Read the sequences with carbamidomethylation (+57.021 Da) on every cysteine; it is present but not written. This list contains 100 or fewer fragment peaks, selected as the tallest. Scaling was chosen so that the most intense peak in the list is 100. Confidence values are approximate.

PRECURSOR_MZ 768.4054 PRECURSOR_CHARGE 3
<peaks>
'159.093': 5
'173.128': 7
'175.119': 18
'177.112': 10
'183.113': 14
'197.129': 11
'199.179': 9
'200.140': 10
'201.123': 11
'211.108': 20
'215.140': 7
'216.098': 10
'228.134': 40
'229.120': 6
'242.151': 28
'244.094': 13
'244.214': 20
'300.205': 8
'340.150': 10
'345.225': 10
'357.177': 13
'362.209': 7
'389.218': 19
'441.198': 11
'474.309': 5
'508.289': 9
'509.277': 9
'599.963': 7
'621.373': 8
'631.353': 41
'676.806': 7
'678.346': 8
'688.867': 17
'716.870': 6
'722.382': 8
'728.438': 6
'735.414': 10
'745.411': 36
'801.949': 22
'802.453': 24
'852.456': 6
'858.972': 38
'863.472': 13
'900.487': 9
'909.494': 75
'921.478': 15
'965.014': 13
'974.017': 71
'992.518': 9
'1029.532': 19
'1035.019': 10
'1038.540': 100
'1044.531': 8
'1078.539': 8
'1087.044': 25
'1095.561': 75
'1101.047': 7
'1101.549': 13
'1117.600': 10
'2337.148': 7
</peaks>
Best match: INEETNILDRIEQNLYGIR (99%)
Molecular formula: C99H163N29O34
Error: +1.1 ppm
Intensity explained: 72%
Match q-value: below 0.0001
Organism: Entamoeba histolytica
Neutral mass: 2302.194 Da
Order taken from the database: R10-I11, G17-I18
Peak labels:
  1038.540 y17++
  909.494 y15++
  1095.561 y18++
  974.017 y16++
  631.353 y10++
  228.134 b2
  858.972 y14++
  745.411 y12++
  1087.044 y18-NH3++
  802.453 y13++ isotope
  801.949 y13++
  211.108 b2-NH3
  1029.532 y17-H2O++
  175.119 y1
  688.867 y11++
  863.472 y7
  244.094 int NE
  965.014 y16-H2O++
  357.177 b3
  201.123 int LD-CO
  345.225 y3
  340.150 b3-NH3
  200.140 a2
  216.098 int TN
  735.414 y6
  992.518 y8
  508.289 y4
  900.487 y15-H2O++
  621.373 y5
  229.120 int LD

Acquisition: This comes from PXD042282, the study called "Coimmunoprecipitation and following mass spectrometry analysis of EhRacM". Species of origin: Entamoeba histolytica HM-1:IMSS. The sample: strain: HM-1:IMSS; material: trophozoites; genotype: HA-EhRacM overexpression; treatment: DSP crosslinking; medium: BIS medium; extract: anti-HA co-immunoprecipitation eluate. Proteolysis: trypsin. Instrument for these spectra: Orbitrap Fusion Lumos.